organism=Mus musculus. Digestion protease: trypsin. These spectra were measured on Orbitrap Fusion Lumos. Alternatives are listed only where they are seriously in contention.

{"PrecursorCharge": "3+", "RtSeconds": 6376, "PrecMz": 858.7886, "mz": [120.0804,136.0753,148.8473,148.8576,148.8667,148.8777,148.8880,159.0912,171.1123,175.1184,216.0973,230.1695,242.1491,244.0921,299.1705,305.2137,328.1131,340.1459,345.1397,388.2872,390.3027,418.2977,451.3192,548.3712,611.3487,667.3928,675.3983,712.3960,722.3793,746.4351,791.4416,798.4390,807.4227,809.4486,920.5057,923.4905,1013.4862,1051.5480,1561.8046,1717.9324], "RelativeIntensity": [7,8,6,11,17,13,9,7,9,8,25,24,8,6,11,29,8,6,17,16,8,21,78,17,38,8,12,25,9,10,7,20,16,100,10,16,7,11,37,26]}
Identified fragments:
451.32,y1
611.35,y2
712.40,y3
809.45,y4
923.49,y5
1051.55,y6
216.10,b2
345.14,b3
1013.49,b11
791.44,y4-H2O
328.11,b3-NH3
171.11,int(LG)
242.15,int(LQ)
244.09,int(NE)
299.17,int(LQG)
305.21,tag ion
Interpretation: TNELGDGGVGLVLQGLQNPTC[Carbamidomethyl]K[TMTpro] - 0.90
Mods: carbamidomethylation on C21 and a TMTpro tag on K22; Calculated mass: 2573.3444 Da; Mass error: -0.2 ppm; Bonds covered: 9 of 21; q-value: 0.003; Protein: Ribonuclease inhibitor (Rnh1, Q91VI7); Residues: 60-81; Order not shown by the fragments: T1-N2, L4-L11, V12-L16